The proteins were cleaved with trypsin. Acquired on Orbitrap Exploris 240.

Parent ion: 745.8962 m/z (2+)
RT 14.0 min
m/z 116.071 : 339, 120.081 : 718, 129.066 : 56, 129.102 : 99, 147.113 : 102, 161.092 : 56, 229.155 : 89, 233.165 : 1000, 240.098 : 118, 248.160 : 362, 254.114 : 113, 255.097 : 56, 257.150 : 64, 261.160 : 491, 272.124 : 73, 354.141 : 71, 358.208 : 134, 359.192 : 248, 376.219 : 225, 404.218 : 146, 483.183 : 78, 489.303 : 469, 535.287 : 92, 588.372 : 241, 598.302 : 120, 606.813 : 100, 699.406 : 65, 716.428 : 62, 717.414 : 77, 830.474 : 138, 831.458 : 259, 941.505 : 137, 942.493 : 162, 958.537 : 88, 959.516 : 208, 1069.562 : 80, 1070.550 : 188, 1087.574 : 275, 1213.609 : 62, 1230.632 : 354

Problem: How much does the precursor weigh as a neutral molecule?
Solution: 1489.778 Da, obtained as 2 × (m/z − 1.00728).

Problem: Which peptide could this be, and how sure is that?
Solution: FLE(me)QQNQVLETK (strong, 90%)

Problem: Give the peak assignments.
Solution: 147.113 = y1 | 248.160 = y2 | 717.414 = y6 | 831.458 = y7 | 959.516 = y8 | 1087.574 = y9 | 1230.632 = y10 | 261.160 = b2 | 404.218 = b3 | 129.102 = y1-H2O | 359.192 = y3-H2O | 699.406 = y6-H2O | 941.505 = y8-H2O | 942.493 = y8-NH3 | 1069.562 = y9-H2O | 1070.550 = y9-NH3 | 535.287 = y9-H2O^2 | 1213.609 = y10-NH3 | 606.813 = y10-H2O^2 | 233.165 = a2 | 376.219 = a3 | 229.155 = internal LE(me)-CO | 254.114 = internal E(me)Q-H2O | 257.150 = internal LE(me) | 272.124 = internal E(me)Q | 120.081 = imm F

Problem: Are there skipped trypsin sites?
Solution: Zero missed sites.

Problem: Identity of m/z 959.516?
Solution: The peak at m/z 959.516 is the ion y8, which here means the last 8 residues (QNQVLETK), charge 1+.